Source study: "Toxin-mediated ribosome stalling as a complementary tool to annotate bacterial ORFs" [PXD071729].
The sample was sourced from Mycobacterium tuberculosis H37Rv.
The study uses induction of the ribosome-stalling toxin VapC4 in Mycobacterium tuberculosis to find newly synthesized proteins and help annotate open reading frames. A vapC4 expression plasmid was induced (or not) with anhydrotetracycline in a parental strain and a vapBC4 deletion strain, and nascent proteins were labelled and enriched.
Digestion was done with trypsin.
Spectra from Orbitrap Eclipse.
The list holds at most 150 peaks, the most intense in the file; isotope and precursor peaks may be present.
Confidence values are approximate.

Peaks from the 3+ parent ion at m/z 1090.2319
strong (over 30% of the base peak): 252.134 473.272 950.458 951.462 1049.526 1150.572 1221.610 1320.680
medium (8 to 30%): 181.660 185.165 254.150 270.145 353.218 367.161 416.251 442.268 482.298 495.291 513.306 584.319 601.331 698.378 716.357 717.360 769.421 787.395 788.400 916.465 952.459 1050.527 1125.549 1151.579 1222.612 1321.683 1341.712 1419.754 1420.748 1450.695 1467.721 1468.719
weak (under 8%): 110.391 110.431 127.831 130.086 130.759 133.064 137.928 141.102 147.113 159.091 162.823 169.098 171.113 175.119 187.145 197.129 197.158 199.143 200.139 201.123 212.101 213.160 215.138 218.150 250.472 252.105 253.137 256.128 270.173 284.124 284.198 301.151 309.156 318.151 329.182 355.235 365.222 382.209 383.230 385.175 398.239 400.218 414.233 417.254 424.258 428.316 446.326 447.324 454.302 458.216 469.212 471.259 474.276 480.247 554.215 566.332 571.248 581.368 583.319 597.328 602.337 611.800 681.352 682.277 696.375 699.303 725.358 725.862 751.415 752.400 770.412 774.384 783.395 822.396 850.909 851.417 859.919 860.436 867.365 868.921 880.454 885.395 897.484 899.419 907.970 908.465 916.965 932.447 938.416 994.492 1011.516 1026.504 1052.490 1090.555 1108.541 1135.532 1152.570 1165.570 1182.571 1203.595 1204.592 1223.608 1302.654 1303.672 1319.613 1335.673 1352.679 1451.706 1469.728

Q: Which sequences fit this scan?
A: VIASAAANAQNNGGLDPATLVVATVYADQGPTAK
ID confidence: 99%

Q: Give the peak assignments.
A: 130.086 = y1-NH3, 141.102 = int(PA-CO), 147.113 = y1, 169.098 = int(PA), 171.113 = int(GL), 185.165 = a2, 187.145 = int(TL-CO), 197.129 = int(TL-H2O), 199.143 = int(VV), 200.139 = y2-H2O, 201.123 = y2-NH3, 213.160 = b2, 215.138 = int(TL), 218.150 = y2, 252.134 = int(PAT-H2O), 253.137 = int(PAT-H2O) isotope, 256.128 = int(GPT), 270.145 = int(PAT), 284.124 = int(DPA), 284.198 = b3, 301.151 = int(ASAA), 353.218 = b4-H2O, 383.230 = int(PATL), 385.175 = int(DPAT), 398.239 = y4-H2O, 416.251 = y4, 417.254 = y4 isotope, 424.258 = b5-H2O, 442.268 = b5, 473.272 = y5, 474.276 = y5 isotope, 482.298 = int(PATLV), 495.291 = b6-H2O, 513.306 = b6, 566.332 = b7-H2O, 581.368 = int(PATLVV), 583.319 = y6-H2O, 601.331 = y6, 602.337 = y6 isotope, 681.352 = b8-NH3, 698.378 = b8, 716.357 = y7, 717.360 = y7 isotope, 751.415 = b9-H2O, 752.400 = b9-NH3, 769.421 = b9, 787.395 = y8, 788.400 = y8 isotope, 880.454 = b10-NH3, 897.484 = b10, 932.447 = y9-H2O, 950.458 = y9, 951.462 = y9 isotope, 952.459 = y9 2nd isotope, 994.492 = b11-NH3, 1011.516 = b11, 1049.526 = y10, 1050.527 = y10 isotope, 1108.541 = b12-NH3, 1150.572 = y11, 1151.579 = y11 isotope, 1165.570 = b13-NH3, 1203.595 = y12-H2O, 1204.592 = y12-H2O isotope, 1221.610 = y12, 1222.612 = y12 isotope, 1223.608 = y12 2nd isotope, 1302.654 = y13-H2O, 1320.680 = y13, 1321.683 = y13 isotope, 1335.673 = b15-NH3, 1352.679 = b15, 1419.754 = y14, 1420.748 = y14 isotope, 1450.695 = b16-NH3, 1451.706 = b16-NH3 isotope, 1467.721 = b16, 1468.719 = b16 isotope, 1469.728 = b16 2nd isotope

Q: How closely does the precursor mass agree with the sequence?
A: That is an error of +0.1 ppm, since the calculated m/z is 1090.2318.

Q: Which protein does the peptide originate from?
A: Large ribosomal subunit protein uL22 (rplV, P9WHC1), residues 60 to 93.

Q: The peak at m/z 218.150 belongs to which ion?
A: At m/z 218.150 the ion is y2, which denotes the last 2 residues (AK), charge 1+.

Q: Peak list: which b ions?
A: b2, b3, b5, b6, b8, b9, b10, b11, b15 and b16.